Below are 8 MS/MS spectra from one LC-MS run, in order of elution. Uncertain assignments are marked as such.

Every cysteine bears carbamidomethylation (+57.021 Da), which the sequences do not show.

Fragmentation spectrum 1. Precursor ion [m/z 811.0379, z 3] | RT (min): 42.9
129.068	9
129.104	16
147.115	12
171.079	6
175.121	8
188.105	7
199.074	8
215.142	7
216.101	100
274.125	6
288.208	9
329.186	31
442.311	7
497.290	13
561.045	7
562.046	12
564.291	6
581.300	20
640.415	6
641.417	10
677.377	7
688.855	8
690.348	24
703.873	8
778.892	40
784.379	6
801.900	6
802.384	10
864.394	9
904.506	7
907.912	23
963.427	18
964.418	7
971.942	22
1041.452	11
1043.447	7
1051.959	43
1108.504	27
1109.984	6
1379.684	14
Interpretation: none found

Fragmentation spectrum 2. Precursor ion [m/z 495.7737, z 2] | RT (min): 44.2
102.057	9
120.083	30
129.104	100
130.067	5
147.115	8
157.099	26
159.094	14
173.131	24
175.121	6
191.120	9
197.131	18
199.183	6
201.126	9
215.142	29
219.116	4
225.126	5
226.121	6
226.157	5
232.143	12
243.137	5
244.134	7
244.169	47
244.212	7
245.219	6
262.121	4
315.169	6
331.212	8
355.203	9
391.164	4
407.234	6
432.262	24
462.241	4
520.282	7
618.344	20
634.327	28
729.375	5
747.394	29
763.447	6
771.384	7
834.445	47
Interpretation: GVSLNFEPK
Match probability: 0.98
Backbone bonds with an ion: 6 of 8 | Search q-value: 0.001 | Protein: Phosphate ABC transporter ATP-binding protein PstB (pstB, A0AAW9K905) | Residues: 25-33 | Taxon: Carnobacterium maltaromaticum | Order taken from the database: G1-V2, F6-E7
What each peak is:
147.115,y1
244.169,y2
520.282,y4
634.327,y5
834.445,y7
157.099,b2
244.134,b3
226.157,y2-H2O
355.203,y3-H2O
226.121,b3-H2O
129.104,a2
173.131,internal SL-CO
201.126,internal SL
262.121,internal NF
315.169,internal SLN
391.164,internal NFE
462.241,internal SLNF
102.057,imm(E)
120.083,imm(F)

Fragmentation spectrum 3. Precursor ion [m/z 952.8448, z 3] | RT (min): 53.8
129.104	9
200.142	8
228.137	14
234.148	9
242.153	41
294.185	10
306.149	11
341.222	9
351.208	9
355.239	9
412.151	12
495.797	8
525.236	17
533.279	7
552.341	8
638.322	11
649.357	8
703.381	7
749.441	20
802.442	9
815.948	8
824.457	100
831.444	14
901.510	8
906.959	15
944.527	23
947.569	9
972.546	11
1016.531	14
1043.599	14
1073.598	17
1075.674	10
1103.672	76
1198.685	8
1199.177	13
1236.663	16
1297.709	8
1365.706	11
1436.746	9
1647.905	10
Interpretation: no peptide assigned

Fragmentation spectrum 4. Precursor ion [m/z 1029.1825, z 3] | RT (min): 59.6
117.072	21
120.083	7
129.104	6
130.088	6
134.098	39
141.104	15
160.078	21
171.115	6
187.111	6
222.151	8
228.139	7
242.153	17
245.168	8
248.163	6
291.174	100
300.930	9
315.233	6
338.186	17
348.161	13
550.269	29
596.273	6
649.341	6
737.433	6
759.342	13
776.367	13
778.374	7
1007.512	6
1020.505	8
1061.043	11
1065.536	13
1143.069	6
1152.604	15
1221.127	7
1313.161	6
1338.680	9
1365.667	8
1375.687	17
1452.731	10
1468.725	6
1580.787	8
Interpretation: none found

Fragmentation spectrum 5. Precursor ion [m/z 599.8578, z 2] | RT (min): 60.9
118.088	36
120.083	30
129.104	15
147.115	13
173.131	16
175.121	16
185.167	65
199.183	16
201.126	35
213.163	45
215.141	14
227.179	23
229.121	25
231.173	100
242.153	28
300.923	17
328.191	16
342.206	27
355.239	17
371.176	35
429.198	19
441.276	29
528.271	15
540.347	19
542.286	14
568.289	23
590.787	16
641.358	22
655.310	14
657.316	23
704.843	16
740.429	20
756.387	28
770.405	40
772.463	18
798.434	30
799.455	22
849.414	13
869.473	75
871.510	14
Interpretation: LVEVVEEAVIV
Match probability: 0.98
Backbone bonds with an ion: 8 of 10 | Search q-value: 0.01 | Protein: Small ribosomal subunit protein uS17 (rpsQ, A0AAW9K3Z4) | Residues: 78-88 | Taxon: Carnobacterium maltaromaticum | Order taken from the database: L1-V2
What each peak is:
118.088,y1
231.173,y2
213.163,b2
342.206,b3
441.276,b4
540.347,b5
798.434,b7
869.473,b8
641.358,y6-H2O
740.429,y7-H2O
185.167,a2
201.126,internal VE-CO
229.121,internal VE
328.191,internal VEV

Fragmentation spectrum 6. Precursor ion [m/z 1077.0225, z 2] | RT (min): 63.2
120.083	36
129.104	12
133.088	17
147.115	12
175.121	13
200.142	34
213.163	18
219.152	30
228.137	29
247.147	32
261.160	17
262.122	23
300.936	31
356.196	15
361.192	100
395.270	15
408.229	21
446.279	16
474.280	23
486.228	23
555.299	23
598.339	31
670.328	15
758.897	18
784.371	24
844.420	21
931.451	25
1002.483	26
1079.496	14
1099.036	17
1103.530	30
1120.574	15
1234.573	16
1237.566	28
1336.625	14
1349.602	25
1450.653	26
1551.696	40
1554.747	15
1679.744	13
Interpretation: VFNLQTTDMTAFNDFFNK
Match probability: 0.99
Backbone bonds with an ion: 16 of 17 | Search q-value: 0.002 | Protein: Histidine--tRNA ligase (hisS, A0AAW9JWI3) | Residues: 422-439 | Taxon: Carnobacterium maltaromaticum | Order taken from the database: V1-F2
What each peak is:
147.115,y1
261.160,y2
408.229,y3
555.299,y4
670.328,y5
784.371,y6
931.451,y7
1002.483,y8
1103.530,y9
1234.573,y10
1349.602,y11
1450.653,y12
1551.696,y13
1679.744,y14
247.147,b2
361.192,b3
474.280,b4
129.104,y1-H2O
219.152,a2
446.279,a4
200.142,internal NL-CO
228.137,internal NL
262.122,internal FN
356.196,internal NLQ
120.083,imm(F)

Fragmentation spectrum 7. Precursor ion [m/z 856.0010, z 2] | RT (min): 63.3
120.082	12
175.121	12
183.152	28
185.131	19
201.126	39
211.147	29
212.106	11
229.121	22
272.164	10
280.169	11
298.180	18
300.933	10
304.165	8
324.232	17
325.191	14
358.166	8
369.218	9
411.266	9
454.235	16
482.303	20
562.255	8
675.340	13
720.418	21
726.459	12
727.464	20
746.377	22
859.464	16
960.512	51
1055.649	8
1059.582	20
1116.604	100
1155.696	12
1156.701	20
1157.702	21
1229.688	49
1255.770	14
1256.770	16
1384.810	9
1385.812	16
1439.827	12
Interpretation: no reliable match

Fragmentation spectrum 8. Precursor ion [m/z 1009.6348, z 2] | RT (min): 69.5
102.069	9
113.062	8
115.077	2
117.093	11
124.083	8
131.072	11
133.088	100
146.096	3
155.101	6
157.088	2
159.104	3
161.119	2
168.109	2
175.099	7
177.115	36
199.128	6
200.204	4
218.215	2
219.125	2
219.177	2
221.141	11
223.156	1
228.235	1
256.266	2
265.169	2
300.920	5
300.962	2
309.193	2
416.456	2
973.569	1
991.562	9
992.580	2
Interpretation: unassigned

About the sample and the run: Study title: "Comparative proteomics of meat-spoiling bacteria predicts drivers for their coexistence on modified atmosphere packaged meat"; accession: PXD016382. Experimental condition: material: bacterial cells; medium: meat simulation medium; time: exponential growth phase. Cleaved with trypsin. Instrument and fragmentation method: Q Exactive HF-X, HCD.